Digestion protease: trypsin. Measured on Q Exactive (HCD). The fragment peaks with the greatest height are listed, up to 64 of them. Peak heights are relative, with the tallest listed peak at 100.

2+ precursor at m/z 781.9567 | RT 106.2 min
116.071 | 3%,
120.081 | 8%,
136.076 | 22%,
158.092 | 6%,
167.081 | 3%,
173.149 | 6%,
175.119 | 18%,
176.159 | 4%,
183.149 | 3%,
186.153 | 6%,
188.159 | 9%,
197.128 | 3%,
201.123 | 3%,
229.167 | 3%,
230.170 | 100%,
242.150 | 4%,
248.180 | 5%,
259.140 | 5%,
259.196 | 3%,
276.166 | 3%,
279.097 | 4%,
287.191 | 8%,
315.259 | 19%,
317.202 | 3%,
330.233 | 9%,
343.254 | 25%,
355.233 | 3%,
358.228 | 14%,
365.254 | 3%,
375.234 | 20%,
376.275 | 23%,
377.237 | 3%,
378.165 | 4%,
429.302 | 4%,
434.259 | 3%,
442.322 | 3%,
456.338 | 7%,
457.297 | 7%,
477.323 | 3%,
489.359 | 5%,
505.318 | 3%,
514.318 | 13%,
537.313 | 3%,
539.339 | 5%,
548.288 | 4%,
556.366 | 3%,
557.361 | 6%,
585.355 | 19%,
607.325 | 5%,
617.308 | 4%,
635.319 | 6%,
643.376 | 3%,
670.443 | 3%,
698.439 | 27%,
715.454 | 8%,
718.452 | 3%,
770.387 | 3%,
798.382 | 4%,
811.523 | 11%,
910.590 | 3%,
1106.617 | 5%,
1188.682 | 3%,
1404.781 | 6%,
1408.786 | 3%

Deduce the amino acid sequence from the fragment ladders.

The neutral mass of the precursor (m/z 781.9567, 2+) is 1561.899 Da.

The y-ion series, read from the C-terminus, with a start of 19.018 (water plus a proton):
y1 175.119: +156.101 = R
y2 276.166: +101.047 = T
y3 375.234: +99.068 = V
y 1106.617: +731.383 = a gap, not read here
Spacing between the final y ion and MH+: 456.29 = a gap consistent with A + R, or L/I + N, or Q + V, after taking off the terminal +229.16

b ions, from the N-terminus, starting at a proton (1.007):
b1 287.191: +286.184 = G with the terminal +229.16
b2 358.228: +71.037 = A
b3 457.297: +99.069 = V
b4 514.318: +57.021 = G
b5 585.355: +71.037 = A
b6 698.439: +113.084 = L/I
b7 811.523: +113.084 = L/I
b8 910.590: +99.067 = V
b10 1188.682: +278.092 = a gap consistent with D + Y, or F + M, or M + M(+15.99)
The whole peptide (MH+ - H2O) lies 356.21 above the last b ion, matching a gap, not read here

What the steps support is (+229.16)-GAVGALLV{278.092}VTR; they leave the rest open. Read L as L or I.

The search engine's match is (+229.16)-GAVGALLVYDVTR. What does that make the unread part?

Gap 278.092 -> YD (278.090)
Peptide mass: 1561.903 Da (calculated).

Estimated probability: 0.85
Not ruled out: (+229.16)-GAVGALLVYDISR (prob. 0.15)
Assigned peaks (top candidate): 136.076 Imm-Y, 158.092 y1-NH3, 175.119 y1, 230.170 intact tag, 242.150 int GAL, 259.140 y2-NH3, 259.196 a1, 276.166 y2, 287.191 b1, 330.233 a2, 355.233 int GALL, 358.228 b2, 375.234 y3, 378.165 int VYD, 429.302 a3, 457.297 b3, 514.318 b4, 557.361 a5, 585.355 b5, 635.319 y5-H2O, 670.443 a6, 698.439 b6, 811.523 b7, 910.590 b8, 1106.617 y10, 1188.682 b10